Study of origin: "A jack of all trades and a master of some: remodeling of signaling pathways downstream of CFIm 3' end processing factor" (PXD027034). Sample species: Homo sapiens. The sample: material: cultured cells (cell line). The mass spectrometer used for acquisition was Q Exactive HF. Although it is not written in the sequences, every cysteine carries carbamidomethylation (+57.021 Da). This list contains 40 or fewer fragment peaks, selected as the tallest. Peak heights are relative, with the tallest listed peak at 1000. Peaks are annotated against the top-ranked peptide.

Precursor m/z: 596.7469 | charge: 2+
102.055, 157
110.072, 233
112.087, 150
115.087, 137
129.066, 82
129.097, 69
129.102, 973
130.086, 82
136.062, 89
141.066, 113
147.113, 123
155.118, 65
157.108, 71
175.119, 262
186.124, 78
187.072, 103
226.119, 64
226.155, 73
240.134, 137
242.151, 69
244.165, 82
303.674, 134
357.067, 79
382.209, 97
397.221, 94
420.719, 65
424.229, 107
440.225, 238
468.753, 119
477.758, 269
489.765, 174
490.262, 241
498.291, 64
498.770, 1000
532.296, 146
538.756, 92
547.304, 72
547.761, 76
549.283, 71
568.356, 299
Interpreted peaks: no ion series assigned
First choice: no confident match